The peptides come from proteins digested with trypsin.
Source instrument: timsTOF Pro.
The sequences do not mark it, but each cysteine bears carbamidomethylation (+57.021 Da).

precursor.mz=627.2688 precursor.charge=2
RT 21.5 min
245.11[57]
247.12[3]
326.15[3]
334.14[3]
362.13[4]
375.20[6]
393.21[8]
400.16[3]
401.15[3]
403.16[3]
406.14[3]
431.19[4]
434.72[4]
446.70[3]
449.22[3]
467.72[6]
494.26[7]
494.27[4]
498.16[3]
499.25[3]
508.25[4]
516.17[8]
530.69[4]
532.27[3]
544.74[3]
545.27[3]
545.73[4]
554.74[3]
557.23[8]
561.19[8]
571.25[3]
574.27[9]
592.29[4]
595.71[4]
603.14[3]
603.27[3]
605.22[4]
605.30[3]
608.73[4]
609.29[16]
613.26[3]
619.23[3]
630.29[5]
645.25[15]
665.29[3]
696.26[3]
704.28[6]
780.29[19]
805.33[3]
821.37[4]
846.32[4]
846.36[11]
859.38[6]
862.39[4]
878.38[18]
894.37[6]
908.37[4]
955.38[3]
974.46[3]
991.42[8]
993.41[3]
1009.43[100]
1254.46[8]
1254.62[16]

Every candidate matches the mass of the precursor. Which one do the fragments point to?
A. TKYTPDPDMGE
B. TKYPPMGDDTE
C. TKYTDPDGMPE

Final answer: C, TKYTDPDGMPE.

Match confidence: 99%
Interpreted peaks: 245.11 -> y2+ | 375.20 -> b3-H2O+ | 393.21 -> b3+ | 401.15 -> PDGM internal | 494.26 -> b4+ | 544.74 -> b10-H2O++ | 609.29 -> b5+ | 645.25 -> y6+ | 821.37 -> b7+ | 878.38 -> b8+ | 991.42 -> b9-H2O+ | 1009.43 -> b9+